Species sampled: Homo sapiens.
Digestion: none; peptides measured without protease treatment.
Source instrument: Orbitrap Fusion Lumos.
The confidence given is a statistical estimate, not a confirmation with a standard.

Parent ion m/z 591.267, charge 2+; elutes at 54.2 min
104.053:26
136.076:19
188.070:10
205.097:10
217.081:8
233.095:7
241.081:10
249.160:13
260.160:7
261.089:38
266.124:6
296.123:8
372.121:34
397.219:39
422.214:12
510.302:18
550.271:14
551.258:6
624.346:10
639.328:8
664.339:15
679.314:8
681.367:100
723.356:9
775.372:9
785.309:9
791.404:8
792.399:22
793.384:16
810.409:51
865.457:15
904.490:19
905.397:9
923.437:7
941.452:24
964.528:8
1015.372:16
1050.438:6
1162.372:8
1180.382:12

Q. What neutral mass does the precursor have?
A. Neutral mass = 2 × (m/z − 1.00728) = 1180.519 Da.

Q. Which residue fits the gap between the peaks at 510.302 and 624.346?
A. Gap of 114.044 observed, consistent with residue mass 114.043 for asparagine (N).

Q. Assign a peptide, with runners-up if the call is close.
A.
#1 (-17.03)-QEMEGNLHQL (very high)

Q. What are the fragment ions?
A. imm. M (104.053), internal EM-CO (233.095), b2 (241.081), y2 (260.160), internal EM (261.089), internal HQ (266.124), b3 (372.121), y3 (397.219), internal GNLH (422.214), y4 (510.302), y5 (624.346), y6-NH3 (664.339), y6 (681.367), b7 (785.309), y7-H2O (792.399), y7-NH3 (793.384), y7 (810.409), y8-H2O (923.437), y8 (941.452), b9 (1050.438)